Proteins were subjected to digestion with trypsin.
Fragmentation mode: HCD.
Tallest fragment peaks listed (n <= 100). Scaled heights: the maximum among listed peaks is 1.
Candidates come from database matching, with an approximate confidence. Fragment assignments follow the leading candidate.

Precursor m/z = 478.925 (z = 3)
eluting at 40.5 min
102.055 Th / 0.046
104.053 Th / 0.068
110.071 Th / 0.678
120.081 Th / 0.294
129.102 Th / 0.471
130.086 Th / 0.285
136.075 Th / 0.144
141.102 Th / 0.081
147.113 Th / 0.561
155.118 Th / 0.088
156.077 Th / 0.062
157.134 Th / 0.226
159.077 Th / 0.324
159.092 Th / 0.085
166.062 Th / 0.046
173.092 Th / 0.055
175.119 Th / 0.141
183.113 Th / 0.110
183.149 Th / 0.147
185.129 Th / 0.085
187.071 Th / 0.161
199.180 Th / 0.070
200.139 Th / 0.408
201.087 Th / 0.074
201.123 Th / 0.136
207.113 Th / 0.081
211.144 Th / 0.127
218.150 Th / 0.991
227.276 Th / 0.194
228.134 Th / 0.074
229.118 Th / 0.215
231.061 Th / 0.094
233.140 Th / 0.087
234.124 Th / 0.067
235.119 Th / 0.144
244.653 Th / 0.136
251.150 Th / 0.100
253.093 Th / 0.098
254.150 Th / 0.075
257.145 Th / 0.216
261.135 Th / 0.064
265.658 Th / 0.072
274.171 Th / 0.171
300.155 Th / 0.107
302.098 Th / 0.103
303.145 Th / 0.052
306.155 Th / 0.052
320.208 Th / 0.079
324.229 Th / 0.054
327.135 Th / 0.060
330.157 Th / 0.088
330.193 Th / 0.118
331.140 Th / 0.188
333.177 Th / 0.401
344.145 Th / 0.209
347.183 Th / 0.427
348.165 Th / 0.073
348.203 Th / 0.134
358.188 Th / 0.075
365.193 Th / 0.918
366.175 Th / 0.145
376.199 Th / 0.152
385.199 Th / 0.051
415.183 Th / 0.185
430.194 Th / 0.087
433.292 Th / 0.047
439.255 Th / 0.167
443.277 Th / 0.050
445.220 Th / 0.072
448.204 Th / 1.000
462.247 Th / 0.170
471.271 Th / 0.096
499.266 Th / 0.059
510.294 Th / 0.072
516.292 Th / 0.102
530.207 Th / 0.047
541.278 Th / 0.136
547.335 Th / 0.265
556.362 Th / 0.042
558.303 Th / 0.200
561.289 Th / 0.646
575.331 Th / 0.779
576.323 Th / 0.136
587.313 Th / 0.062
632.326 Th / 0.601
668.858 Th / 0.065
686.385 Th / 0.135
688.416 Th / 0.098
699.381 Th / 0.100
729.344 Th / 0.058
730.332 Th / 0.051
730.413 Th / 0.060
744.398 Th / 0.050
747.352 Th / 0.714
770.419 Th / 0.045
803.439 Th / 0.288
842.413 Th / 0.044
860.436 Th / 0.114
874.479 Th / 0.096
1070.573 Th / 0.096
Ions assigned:
110.071	immonium H
129.102	y(1)-H2O+
130.086	y(1)-NH3+
147.113	y(1)+
157.134	int. AL-CO
159.077	int. DA-CO
183.149	int. PL-CO
185.129	int. AL
187.071	int. DA
200.139	a(2)+
201.123	y(2)-NH3+
211.144	int. PL
218.150	y(2)+
228.134	b(2)+
229.118	int. ID
231.061	int. DD
235.119	int. HP
251.150	int. IH
300.155	int. IDA
302.098	int. DDA
324.229	int. PLI
333.177	y(3)+
344.145	int. LDD
347.183	b(3)-H2O+
348.165	b(3)-NH3+
348.203	int. IHP
365.193	b(3)+
415.183	int. DALD
430.194	y(4)-H2O+
439.255	int. PLID
445.220	b(4)-NH3+
448.204	y(4)+
462.247	b(4)+
510.294	int. PLIDA
547.335	a(5)+
558.303	b(5)-NH3+
561.289	y(5)+
575.331	b(5)+
632.326	y(6)+
688.416	b(6)+
729.344	y(7)-H2O+
730.332	y(7)-NH3+
747.352	y(7)+
803.439	b(7)+
860.436	y(8)+
874.479	b(8)+
1070.573	y(10)+
Putative peptide: NIHPLIDALDDAK (prob. 99%)
Modifications: none; Cleavages seen: 11 of 12